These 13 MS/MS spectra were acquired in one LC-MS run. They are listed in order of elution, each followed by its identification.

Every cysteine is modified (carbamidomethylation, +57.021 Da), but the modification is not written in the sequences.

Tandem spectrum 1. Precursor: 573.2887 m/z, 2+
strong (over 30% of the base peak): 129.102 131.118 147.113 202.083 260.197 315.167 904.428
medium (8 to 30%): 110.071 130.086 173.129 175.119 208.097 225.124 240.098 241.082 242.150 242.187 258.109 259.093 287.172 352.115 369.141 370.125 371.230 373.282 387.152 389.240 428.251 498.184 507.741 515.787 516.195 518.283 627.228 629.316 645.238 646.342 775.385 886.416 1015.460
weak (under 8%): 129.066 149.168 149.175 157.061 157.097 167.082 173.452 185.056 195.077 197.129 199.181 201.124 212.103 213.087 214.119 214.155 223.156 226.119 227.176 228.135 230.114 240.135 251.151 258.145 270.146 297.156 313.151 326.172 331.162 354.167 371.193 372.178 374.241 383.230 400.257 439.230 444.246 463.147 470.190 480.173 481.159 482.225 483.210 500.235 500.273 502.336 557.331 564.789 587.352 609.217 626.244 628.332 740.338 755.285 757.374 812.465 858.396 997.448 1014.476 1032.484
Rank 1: LQEEQEELK
P(correct): 0.99
Theoretical neutral mass: 1144.5612 Da
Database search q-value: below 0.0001
Source protein: Outer membrane efflux protein (tolC, D5REV9)
Neutral mass: 1144.563 Da
Annotated peaks: 129.102 (y1-H2O); 130.086 (y1-NH3); 147.113 (y1); 214.155 (a2); 225.124 (b2-NH3); 242.150 (b2); 242.187 (y2-H2O); 260.197 (y2); 354.167 (b3-NH3); 369.141 (int(QEE-H2O)); 371.193 (b3); 371.230 (y3-H2O); 372.178 (int(EEL)); 387.152 (int(QEE)); 389.240 (y3); 482.225 (b4-H2O); 483.210 (b4-NH3); 500.235 (b4); 500.273 (y4-H2O); 507.741 (y8-H2O++); 516.195 (int(EEQE)); 518.283 (y4); 628.332 (y5-H2O); 629.316 (y5-NH3); 646.342 (y5); 757.374 (y6-H2O); 775.385 (y6); 886.416 (y7-H2O); 904.428 (y7); 1014.476 (y8-H2O); 1015.460 (y8-NH3); 1032.484 (y8)

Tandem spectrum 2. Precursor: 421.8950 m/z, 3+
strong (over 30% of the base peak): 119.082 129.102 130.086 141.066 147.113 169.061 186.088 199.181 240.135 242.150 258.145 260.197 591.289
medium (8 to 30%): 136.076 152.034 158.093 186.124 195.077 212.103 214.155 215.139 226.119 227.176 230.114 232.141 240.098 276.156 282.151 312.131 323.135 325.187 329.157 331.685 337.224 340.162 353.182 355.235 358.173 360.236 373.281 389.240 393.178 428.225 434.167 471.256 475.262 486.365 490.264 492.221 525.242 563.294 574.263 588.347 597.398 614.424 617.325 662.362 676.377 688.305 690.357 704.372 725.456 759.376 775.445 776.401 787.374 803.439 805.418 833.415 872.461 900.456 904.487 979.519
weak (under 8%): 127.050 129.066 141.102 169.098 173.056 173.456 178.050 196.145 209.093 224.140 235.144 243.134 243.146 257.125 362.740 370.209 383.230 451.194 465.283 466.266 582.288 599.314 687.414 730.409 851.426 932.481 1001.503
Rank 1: ANVGDRYVLEK
P(correct): 0.98
Theoretical neutral mass: 1262.6619 Da
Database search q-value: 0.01
Source protein: Phosphoglucosamine mutase (glmM, Q8R6A7)
Neutral mass: 1262.663 Da
Annotated peaks: 129.102 (y1-H2O); 130.086 (y1-NH3); 136.076 (Imm-Y); 147.113 (y1); 158.093 (a2); 169.061 (b2-NH3); 186.088 (b2); 258.145 (y2-H2O); 276.156 (y2); 329.157 (int(GDR)); 389.240 (y3); 428.225 (int(VGDR)); 490.264 (y8++); 492.221 (int(GDRY)); 904.487 (y7-H2O); 979.519 (y8)
Likely co-fragmented peptide: TQQIIIK (2+, m/z 422.27): 230.114 (b2); 260.197 (y2); 358.173 (b3); 373.281 (y3); 471.256 (b4); 486.365 (y4); 614.424 (y5)

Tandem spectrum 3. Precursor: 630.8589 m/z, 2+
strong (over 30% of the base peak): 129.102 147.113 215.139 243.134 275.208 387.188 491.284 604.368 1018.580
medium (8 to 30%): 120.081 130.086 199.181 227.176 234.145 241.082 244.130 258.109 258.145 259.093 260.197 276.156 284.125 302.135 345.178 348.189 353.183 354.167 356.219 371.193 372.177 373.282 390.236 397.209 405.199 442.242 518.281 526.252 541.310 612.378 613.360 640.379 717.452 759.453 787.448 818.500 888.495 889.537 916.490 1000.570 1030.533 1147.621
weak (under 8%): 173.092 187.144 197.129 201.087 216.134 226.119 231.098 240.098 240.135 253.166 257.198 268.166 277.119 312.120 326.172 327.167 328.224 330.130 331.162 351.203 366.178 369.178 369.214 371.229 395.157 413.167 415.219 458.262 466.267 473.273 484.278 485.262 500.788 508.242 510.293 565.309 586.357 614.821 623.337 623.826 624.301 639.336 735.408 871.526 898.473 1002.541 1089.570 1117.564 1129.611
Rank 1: LEEATIITDKK
P(correct): 0.99
Theoretical neutral mass: 1259.6973 Da
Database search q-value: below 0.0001
Source protein: Transcriptional regulator, DeoR family (lacR, D5RB96)
Neutral mass: 1259.703 Da
Annotated peaks: 129.102 (y1-H2O); 130.086 (y1-NH3); 147.113 (y1); 215.139 (a2); 243.134 (b2); 257.198 (y2-H2O); 275.208 (y2); 284.125 (int(EAT-H2O)); 302.135 (int(EAT)); 312.120 (int(EEA-H2O)); 327.167 (int(TDK-H2O)); 328.224 (int(TII)); 330.130 (int(EEA)); 345.178 (int(TDK)); 354.167 (b3-H2O); 372.177 (b3); 390.236 (y3); 415.219 (int(EATI)); 458.262 (int(ITDK)); 473.273 (y4-H2O); 491.284 (y4); 500.788 (y9-H2O++); 526.252 (b5-H2O); 565.309 (y10-H2O++); 586.357 (y5-H2O); 604.368 (y5); 639.336 (b6-H2O); 717.452 (y6); 818.500 (y7); 871.526 (y8-H2O); 889.537 (y8); 1000.570 (y9-H2O); 1018.580 (y9); 1129.611 (y10-H2O); 1147.621 (y10)

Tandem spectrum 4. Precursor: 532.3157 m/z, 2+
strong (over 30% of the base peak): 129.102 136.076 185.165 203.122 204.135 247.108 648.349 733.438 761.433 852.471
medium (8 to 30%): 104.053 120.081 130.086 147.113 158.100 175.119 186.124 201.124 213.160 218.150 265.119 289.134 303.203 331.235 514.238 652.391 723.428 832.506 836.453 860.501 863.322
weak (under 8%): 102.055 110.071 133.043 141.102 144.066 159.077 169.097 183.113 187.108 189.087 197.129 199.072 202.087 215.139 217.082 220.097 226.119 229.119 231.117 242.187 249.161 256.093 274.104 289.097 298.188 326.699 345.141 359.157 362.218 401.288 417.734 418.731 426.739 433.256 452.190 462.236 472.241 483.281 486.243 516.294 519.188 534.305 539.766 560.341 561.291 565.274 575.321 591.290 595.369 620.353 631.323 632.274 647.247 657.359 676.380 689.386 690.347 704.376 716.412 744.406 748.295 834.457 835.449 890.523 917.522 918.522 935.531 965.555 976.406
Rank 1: RYLTNIVGK
P(correct): 0.99
Theoretical neutral mass: 1062.6186 Da
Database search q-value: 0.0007
Source protein: Metallo-beta-lactamase domain protein (HMPREF0397_1186, D5RDA1)
Neutral mass: 1062.617 Da
Annotated peaks: 129.102 (y1-H2O); 130.086 (y1-NH3); 136.076 (Imm-Y); 147.113 (y1); 186.124 (y2-H2O); 187.108 (y2-NH3); 204.135 (y2); 303.203 (y3); 433.256 (b3); 516.294 (b4-H2O); 534.305 (b4); 620.353 (a5); 631.323 (b5-NH3); 648.349 (b5); 733.438 (a6); 744.406 (b6-NH3); 761.433 (b6); 832.506 (a7); 860.501 (b7); 917.522 (b8); 918.522 (b8 iso1)

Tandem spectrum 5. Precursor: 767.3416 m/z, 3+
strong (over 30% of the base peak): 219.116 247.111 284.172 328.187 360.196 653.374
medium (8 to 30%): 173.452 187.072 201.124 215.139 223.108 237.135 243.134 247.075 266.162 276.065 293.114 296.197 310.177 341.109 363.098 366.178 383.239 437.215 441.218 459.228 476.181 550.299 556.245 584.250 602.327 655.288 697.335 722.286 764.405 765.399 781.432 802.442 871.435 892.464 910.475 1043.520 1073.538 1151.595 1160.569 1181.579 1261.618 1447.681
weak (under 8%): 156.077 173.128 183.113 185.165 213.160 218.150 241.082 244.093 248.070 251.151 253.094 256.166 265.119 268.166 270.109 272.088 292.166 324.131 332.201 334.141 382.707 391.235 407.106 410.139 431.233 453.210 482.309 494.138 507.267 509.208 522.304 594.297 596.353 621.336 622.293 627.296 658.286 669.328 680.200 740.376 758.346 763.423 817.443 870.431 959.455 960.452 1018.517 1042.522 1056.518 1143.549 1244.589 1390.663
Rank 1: M[Oxidation]VISCDMGETSYEQGNVVHK
P(correct): 0.99
Theoretical neutral mass: 2298.9919 Da
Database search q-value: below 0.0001
Source protein: 3-oxoacyl-[acyl-carrier-protein] reductase (fabG, D5RE93)
Neutral mass: 2299.003 Da
Annotated peaks: 173.128 (int(IS-CO)); 183.113 (b2-CH4SO); 185.165 (int(VI-CO)); 187.072 (int(GE)); 201.124 (int(IS)); 213.160 (int(VI)); 219.116 (a2); 237.135 (int(VH)); 247.075 (int(DM)); 247.111 (b2); 248.070 (int(SC)); 265.119 (int(YE-CO)); 266.162 (y2-H2O); 276.065 (int(CD)); 284.172 (y2); 293.114 (int(YE)); 296.197 (b3-CH4SO); 332.201 (a3); 360.196 (b3); 363.098 (int(SCD)); 382.707 (y7-NH3++); 383.239 (y3); 407.106 (int(CDM)); 476.181 (int(ISCD)); 482.309 (y4); 494.138 (int(SCDM)); 596.353 (y5); 653.374 (y6); 658.286 (b6-CH4SO); 722.286 (b6); 764.405 (y7-NH3); 781.432 (y7); 892.464 (y8-H2O); 910.475 (y8); 1056.518 (y9-NH3); 1073.538 (y9); 1143.549 (y10-NH3); 1160.569 (y10); 1244.589 (y11-NH3); 1261.618 (y11); 1390.663 (y12); 1447.681 (y13)

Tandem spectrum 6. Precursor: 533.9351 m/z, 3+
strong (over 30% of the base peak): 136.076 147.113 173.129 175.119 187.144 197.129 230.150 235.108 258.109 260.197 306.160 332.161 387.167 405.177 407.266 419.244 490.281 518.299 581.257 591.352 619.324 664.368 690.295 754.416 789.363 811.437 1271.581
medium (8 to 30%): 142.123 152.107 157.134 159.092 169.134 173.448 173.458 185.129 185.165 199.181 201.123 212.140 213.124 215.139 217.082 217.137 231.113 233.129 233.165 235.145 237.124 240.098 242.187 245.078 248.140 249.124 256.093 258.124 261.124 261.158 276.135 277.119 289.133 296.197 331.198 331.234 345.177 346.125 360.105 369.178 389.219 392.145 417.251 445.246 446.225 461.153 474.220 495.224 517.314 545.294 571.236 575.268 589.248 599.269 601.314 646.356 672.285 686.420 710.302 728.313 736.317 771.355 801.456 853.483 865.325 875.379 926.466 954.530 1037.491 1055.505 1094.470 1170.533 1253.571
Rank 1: VTKTDEDFEQFIK
P(correct): 0.99
Theoretical neutral mass: 1598.7828 Da
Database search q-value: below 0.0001
Source protein: Glutaconate CoA-transferase subunit A (gctA, D5RC25)
Neutral mass: 1598.783 Da
Annotated peaks: 147.113 (y1); 173.129 (a2); 201.123 (b2); 242.187 (y2-H2O); 260.197 (y2); 331.198 (int(TKT)); 345.177 (int(KTD)); 346.125 (int(TDE)); 360.105 (int(DED)); 387.167 (int(FEQ-H2O)); 389.219 (int(QFI)); 392.145 (int(EDF)); 405.177 (int(FEQ)); 407.266 (y3); 446.225 (int(TKTD)); 461.153 (int(TDED)); 474.220 (int(KTDE)); 517.314 (y4-H2O); 518.299 (y4-NH3); 545.294 (b5); 646.356 (y5-H2O); 664.368 (y5); 771.355 (b7-H2O); 789.363 (b7); 811.437 (y6); 926.466 (y7); 1037.491 (y8-H2O); 1055.505 (y8); 1170.533 (y9); 1253.571 (y10-H2O); 1271.581 (y10)

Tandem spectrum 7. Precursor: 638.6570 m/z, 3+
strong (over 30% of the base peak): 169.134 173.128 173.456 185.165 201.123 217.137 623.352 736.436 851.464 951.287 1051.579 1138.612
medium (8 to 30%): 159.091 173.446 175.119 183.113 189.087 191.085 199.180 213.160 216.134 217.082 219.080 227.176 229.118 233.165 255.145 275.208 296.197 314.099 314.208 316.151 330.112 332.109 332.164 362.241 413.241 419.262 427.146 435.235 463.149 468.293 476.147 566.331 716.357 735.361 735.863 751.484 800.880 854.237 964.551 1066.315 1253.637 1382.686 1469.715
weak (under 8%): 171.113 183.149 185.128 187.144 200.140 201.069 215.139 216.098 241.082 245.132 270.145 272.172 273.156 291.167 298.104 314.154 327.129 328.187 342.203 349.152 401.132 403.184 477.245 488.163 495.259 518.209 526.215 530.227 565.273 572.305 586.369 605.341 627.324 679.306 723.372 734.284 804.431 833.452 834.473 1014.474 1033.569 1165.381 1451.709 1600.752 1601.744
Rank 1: ISLMSEDSSLDIGFGSKK
P(correct): 0.99
Theoretical neutral mass: 1912.9452 Da
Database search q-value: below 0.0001
Source protein: FAD dependent oxidoreductase (fixC, D5REM2)
Neutral mass: 1912.949 Da
Annotated peaks: 171.113 (int(IG)); 173.128 (a2); 183.113 (b2-H2O); 189.087 (int(SE-CO)); 191.085 (int(MS-CO)); 201.069 (int(MS-H2O)); 201.123 (b2); 216.134 (int(SK)); 217.082 (int(SE)); 217.137 (int(LM-CO)); 219.080 (int(MS)); 229.118 (int(LD)); 245.132 (int(LM)); 255.145 (int(GSK-H2O)); 273.156 (int(GSK)); 275.208 (y2); 296.197 (b3-H2O); 314.099 (int(SED-H2O)); 314.154 (int(SLM-H2O)); 314.208 (b3); 316.151 (int(SLD)); 332.109 (int(SED)); 332.164 (int(SLM)); 342.203 (int(LDI)); 349.152 (int(GFGS)); 362.241 (y3); 403.184 (int(DSSL)); 419.262 (y4); 463.149 (int(MSED)); 566.331 (y5); 605.341 (y6-H2O); 623.352 (y6); 627.324 (y12++); 735.361 (y14++); 735.863 (y14++ iso1); 736.436 (y7); 800.880 (y15++); 833.452 (y8-H2O); 851.464 (y8); 964.551 (y9); 1033.569 (y10-H2O); 1051.579 (y10); 1138.612 (y11); 1253.637 (y12); 1382.686 (y13); 1451.709 (y14-H2O); 1469.715 (y14); 1600.752 (y15); 1601.744 (y15 iso1)

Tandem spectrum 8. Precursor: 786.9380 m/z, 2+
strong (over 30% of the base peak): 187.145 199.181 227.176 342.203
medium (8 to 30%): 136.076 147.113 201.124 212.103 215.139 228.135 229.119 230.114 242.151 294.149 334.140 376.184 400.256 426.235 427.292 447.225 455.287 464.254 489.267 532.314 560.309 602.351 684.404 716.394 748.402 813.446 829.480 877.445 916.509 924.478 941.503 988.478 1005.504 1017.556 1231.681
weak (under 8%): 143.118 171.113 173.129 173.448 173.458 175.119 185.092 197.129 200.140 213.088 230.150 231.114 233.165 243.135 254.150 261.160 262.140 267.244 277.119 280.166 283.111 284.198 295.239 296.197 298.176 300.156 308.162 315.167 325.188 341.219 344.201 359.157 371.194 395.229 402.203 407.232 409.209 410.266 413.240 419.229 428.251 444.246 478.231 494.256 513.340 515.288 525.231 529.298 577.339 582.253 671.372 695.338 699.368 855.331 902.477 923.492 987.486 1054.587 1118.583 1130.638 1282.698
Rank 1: LLDLIQEGNIGLM[Oxidation]K
P(correct): 0.99
Theoretical neutral mass: 1571.8593 Da
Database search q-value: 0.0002
Source protein: RNA polymerase sigma factor SigA (rpoD, D5RBS4)
Neutral mass: 1571.861 Da
Annotated peaks: 147.113 (y1); 199.181 (a2); 227.176 (b2); 230.150 (y2-CH4SO); 277.119 (y2-NH3); 284.198 (int(IGL)); 294.149 (y2); 342.203 (b3); 371.194 (int(IQE)); 400.256 (y4-CH4SO); 407.232 (y3); 427.292 (a4); 447.225 (y4-NH3); 455.287 (b4); 464.254 (y4); 494.256 (y9-H2O++); 513.340 (y5-CH4SO); 560.309 (y5-NH3); 577.339 (y5); 684.404 (y7-CH4SO); 748.402 (y7); 813.446 (y8-CH4SO); 877.445 (y8); 941.503 (y9-CH4SO); 987.486 (y9-H2O); 988.478 (y9-NH3); 1005.504 (y9); 1054.587 (y10-CH4SO); 1118.583 (y10); 1231.681 (y11); 1282.698 (y12-CH4SO)
Likely co-fragmented peptide: TIQTLTSLNLLNDK (2+, m/z 787.44): 215.139 (b2); 262.140 (y2); 376.184 (y3); 444.246 (b4); 489.267 (y4); 602.351 (y5); 716.394 (y6); 829.480 (y7); 916.509 (y8); 1017.556 (y9); 1130.638 (y10)

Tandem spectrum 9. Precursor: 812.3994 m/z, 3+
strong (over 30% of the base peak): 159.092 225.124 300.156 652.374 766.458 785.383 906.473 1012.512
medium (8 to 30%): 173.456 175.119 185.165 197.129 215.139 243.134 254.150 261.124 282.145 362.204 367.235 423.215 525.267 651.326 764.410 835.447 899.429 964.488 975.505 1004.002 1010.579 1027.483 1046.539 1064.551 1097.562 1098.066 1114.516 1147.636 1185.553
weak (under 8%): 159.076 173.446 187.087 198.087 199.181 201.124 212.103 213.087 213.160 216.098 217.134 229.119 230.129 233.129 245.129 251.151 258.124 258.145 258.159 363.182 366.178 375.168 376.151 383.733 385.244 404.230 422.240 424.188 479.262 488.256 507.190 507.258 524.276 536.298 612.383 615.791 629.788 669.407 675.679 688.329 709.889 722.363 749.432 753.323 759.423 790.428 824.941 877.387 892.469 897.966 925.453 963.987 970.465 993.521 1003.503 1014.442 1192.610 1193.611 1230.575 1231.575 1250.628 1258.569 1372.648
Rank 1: WVHLDIAGTAWASGANPYYSQK
P(correct): 0.99
Theoretical neutral mass: 2434.1706 Da
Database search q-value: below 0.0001
Source protein: Probable cytosol aminopeptidase (pepA, Q8RHT8)
Neutral mass: 2434.176 Da
Annotated peaks: 159.092 (Imm-W); 198.087 (int(ASG-H2O)); 216.098 (int(ASG)); 258.145 (y2-NH3); 258.159 (a2); 362.204 (y3); 366.178 (int(HLD)); 375.168 (int(NPY)); 423.215 (b3); 424.188 (int(PYY)); 479.262 (int(HLDI)); 488.256 (b9-H2O++); 507.258 (y4-H2O); 525.267 (y4); 536.298 (b4); 651.326 (b5); 688.329 (y5); 764.410 (b6); 785.383 (y6); 835.447 (b7); 892.469 (b8); 899.429 (y7); 970.465 (y8); 975.505 (b9-H2O); 993.521 (b9); 1027.483 (y9); 1046.539 (b10-H2O); 1064.551 (b10); 1114.516 (y10); 1185.553 (y11); 1250.628 (b11)
Likely co-fragmented peptide: ELGIPDYMVDRHPFPGPGLGIR (3+, m/z 812.76): 175.119 (y1); 243.134 (b2); 300.156 (b3); 612.383 (y6); 669.407 (y7); 766.458 (y8); 1010.579 (y10); 1147.636 (y11)

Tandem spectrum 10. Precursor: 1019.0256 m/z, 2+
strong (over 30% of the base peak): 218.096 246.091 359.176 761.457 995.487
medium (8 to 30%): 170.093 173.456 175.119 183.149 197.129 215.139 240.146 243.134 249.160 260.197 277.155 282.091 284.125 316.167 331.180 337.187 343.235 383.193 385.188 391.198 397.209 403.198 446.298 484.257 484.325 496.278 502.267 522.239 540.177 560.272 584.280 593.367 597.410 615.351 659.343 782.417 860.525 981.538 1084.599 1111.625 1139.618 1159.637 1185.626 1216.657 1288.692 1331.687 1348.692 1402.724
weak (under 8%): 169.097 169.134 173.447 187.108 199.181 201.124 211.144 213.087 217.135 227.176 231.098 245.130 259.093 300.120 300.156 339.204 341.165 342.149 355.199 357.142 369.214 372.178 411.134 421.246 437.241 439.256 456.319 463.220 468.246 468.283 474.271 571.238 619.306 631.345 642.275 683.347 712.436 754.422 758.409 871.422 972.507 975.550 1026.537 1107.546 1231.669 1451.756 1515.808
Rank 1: NMIYIADGPSDVPAFSVIK
P(correct): 0.99
Theoretical neutral mass: 2036.0289 Da
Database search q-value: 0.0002
Source protein: Haloacid dehalogenase-like hydrolase (HMPREF0397_0015, D5R9Y0)
Neutral mass: 2036.037 Da
Annotated peaks: 218.096 (a2); 246.091 (b2); 260.197 (y2); 300.120 (int(PSD)); 300.156 (int(IAD)); 316.167 (int(PAF)); 331.180 (a3); 341.165 (b3-H2O); 342.149 (b3-NH3); 357.142 (int(DGPS)); 359.176 (b3); 383.193 (int(DVPA)); 403.198 (int(PAFS)); 446.298 (y4); 463.220 (int(YIAD)); 502.267 (int(PAFSV)); 522.239 (b4); 593.367 (y5); 615.351 (int(PAFSVI)); 758.409 (y15++); 761.457 (y7); 860.525 (y8); 975.550 (y9); 1159.637 (y11); 1216.657 (y12); 1331.687 (y13); 1402.724 (y14); 1515.808 (y15)

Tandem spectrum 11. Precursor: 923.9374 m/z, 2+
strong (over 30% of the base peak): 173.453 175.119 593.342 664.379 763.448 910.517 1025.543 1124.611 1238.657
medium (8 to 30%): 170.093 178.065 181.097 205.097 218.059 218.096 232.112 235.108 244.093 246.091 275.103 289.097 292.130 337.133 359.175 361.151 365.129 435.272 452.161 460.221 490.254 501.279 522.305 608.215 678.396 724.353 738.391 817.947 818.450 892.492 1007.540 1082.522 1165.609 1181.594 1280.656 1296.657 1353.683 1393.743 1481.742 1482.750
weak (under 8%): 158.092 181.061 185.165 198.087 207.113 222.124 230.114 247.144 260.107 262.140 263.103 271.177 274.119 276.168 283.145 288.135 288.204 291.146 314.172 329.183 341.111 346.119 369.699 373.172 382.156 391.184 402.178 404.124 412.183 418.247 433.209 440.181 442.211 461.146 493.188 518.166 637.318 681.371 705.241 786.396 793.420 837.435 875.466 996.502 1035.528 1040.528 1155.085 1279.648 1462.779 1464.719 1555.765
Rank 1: YQCVMGTGLISFVEDK
P(correct): 0.90
Theoretical neutral mass: 1845.8641 Da
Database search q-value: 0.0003
Source protein: MFS transporter (HMPREF0397_1482, D5RE47)
Neutral mass: 1845.860 Da
Annotated peaks: 262.140 (y2); 274.119 (b2-H2O); 275.103 (b2-NH3); 292.130 (b2); 373.172 (y3-H2O); 391.184 (y3); 452.161 (b3); 490.254 (y4); 637.318 (y5); 724.353 (y6); 837.435 (y7); 1007.540 (y9); 1165.609 (y11); 1296.657 (y12); 1555.765 (y14)

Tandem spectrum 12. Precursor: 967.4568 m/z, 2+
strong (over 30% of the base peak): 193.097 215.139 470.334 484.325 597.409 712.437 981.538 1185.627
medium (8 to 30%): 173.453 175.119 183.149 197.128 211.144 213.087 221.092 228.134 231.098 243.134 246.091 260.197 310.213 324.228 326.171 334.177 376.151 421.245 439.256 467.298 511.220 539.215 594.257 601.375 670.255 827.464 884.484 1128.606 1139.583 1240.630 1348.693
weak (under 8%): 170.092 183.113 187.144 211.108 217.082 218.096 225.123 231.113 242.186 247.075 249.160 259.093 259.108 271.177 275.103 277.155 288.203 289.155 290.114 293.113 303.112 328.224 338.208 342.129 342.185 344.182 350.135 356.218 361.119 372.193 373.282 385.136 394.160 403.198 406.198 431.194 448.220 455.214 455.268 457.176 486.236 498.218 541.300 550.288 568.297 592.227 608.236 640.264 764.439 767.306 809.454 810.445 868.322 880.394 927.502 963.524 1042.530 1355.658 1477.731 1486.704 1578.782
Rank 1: GYLNMDTPDYYMPILK
P(correct): 0.99
Theoretical neutral mass: 1932.9002 Da
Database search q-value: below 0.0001
Source protein: Peptidase S24-like protein (HMPREF0397_0467, D5RB82)
Neutral mass: 1932.899 Da
Annotated peaks: 193.097 (a2); 221.092 (b2); 242.186 (y2-H2O); 260.197 (y2); 324.228 (int(PIL)); 334.177 (b3); 342.185 (int(MPI)); 361.119 (int(NMD)); 373.282 (y3); 376.151 (int(PDY)); 431.194 (b4-NH3); 448.220 (b4); 455.268 (int(MPIL)); 470.334 (y4); 539.215 (int(PDYY)); 601.375 (y5); 670.255 (int(PDYYM)); 764.439 (y6); 767.306 (int(PDYYMP)); 927.502 (y7); 1042.530 (y8); 1139.583 (y9); 1240.630 (y10); 1355.658 (y11); 1486.704 (y12)
Likely co-fragmented peptide: ELLTEYGFPGDDIPVIR (2+, m/z 967.50): 175.119 (y1); 243.134 (b2); 288.203 (y2); 356.218 (b3); 484.325 (y4); 597.409 (y5); 712.437 (y6); 827.464 (y7); 884.484 (y8); 981.538 (y9); 1128.606 (y10); 1185.627 (y11); 1348.693 (y12); 1477.731 (y13); 1578.782 (y14)

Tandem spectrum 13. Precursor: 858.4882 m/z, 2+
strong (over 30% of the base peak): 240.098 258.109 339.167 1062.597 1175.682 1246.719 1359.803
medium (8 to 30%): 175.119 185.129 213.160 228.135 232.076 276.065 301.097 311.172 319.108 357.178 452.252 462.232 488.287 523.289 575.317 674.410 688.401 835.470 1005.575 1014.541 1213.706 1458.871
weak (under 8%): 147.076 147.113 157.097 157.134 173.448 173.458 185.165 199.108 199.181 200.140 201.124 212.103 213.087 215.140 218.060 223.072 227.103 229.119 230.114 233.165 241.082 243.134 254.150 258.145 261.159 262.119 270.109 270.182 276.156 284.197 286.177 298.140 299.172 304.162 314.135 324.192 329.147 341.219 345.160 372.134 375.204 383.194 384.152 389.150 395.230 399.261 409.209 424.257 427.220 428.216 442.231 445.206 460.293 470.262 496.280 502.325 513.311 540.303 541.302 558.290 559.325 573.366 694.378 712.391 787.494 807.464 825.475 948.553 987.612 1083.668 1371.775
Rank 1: EQVLALGGLFILGTER
P(correct): 0.99
Theoretical neutral mass: 1714.9618 Da
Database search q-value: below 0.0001
Source protein: Protein translocase subunit SecA (secA, Q8RI93)
Neutral mass: 1714.962 Da
Annotated peaks: 157.134 (int(LA-CO)); 175.119 (y1); 185.129 (int(LA)); 185.165 (int(VL-CO)); 200.140 (int(QV-CO)); 213.160 (int(VL)); 228.135 (int(QV)); 230.114 (a2); 233.165 (int(LF-CO)); 240.098 (b2-H2O); 241.082 (b2-NH3); 258.109 (b2); 261.159 (int(LF)); 284.197 (int(VLA)); 299.172 (int(ALGG)); 304.162 (y2); 339.167 (b3-H2O); 341.219 (int(QVL)); 357.178 (b3); 375.204 (int(GGLF)); 445.206 (y4-NH3); 452.252 (b4-H2O); 462.232 (y4); 470.262 (b4); 523.289 (b5-H2O); 541.302 (b5); 558.290 (y5-NH3); 575.317 (y5); 688.401 (y6); 694.378 (b7-NH3); 835.470 (y7); 948.553 (y8); 1005.575 (y9); 1062.597 (y10); 1175.682 (y11); 1246.719 (y12); 1359.803 (y13); 1458.871 (y14)

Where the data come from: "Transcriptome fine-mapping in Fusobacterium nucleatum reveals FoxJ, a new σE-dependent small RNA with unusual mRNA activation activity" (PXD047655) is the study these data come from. Derived from Fusobacterium nucleatum subsp. nucleatum ATCC 23726. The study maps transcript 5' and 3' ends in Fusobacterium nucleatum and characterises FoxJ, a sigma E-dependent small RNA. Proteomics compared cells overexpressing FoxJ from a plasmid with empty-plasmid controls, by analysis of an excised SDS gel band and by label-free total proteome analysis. Experimental condition: strain: ATCC 23726; material: cells; genome: NZ_CP028109.1. Protease: trypsin. Mass spectrometer: Orbitrap Fusion. Fragmentation method: HCD.